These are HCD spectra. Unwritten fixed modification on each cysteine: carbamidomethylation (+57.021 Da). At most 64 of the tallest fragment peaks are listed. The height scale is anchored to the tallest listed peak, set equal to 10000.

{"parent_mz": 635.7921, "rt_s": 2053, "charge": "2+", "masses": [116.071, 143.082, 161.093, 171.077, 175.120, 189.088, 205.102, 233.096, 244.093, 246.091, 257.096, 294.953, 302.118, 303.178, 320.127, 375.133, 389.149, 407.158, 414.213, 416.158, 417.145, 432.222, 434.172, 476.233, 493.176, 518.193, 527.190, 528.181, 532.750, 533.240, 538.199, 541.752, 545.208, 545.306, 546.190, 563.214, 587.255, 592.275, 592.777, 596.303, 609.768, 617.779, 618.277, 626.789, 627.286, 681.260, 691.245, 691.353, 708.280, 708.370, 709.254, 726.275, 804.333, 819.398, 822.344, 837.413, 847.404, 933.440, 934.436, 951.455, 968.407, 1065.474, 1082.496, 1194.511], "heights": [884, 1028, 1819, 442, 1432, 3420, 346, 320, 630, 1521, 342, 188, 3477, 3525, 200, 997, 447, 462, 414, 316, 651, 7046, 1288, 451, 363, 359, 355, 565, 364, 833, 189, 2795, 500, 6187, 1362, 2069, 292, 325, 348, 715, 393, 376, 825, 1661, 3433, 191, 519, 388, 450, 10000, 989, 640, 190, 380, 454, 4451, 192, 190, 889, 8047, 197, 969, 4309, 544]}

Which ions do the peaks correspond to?
175.12 -> y_1 +R, 303.18 -> y_2 +Q, 432.22 -> y_3 +E, 545.31 -> y_4 +I, 708.37 -> y_5 +Y, 837.41 -> y_6 +E, 951.46 -> y_7 +N, 476.23 -> y_7++, 1082.50 -> y_8 +M, 541.75 -> y_8++, 592.28 -> y_9++ +T, 189.09 -> b_2 +ST, 320.13 -> b_3 +M, 434.17 -> b_4 +N, 563.21 -> b_5 +E, 726.28 -> b_6 +Y, 968.41 -> b_8 +IE, 414.21 -> y_3-H2O, 819.40 -> y_6-H2O, 933.44 -> y_7-H2O, 934.44 -> y_7-NH3, 1065.47 -> y_8-NH3, 532.75 -> y_8-H2O++, 533.24 -> y_8-NH3++, 171.08 -> b_2-H2O, 302.12 -> b_3-H2O, 416.16 -> b_4-H2O, 417.15 -> b_4-NH3, 545.21 -> b_5-H2O, 546.19 -> b_5-NH3, 709.25 -> b_6-NH3, 822.34 -> b_7-NH3, 161.09 -> a_2, 626.79 -> parent-H2O++, 205.10 -> int. TM-CO, 233.10 -> int. TM, 244.09 -> int. NE, 246.09 -> int. MN, 375.13 -> int. MNE, 389.15 -> int. NEY-H2O, 407.16 -> int. NEY, 538.20 -> int. MNEY, 592.78 -> y_9++ M+1

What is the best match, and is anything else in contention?
1) STMNEYIEQR 0.99

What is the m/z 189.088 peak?
You are looking at b_2 at m/z 189.088, which corresponds to the first 2 residues (ST), charge 1+.

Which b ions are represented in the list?
b2, b3, b4, b5, b6 and b8.

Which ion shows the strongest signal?
m/z 708.370 = y_5; the last 5 residues (YIEQR), charge 1+.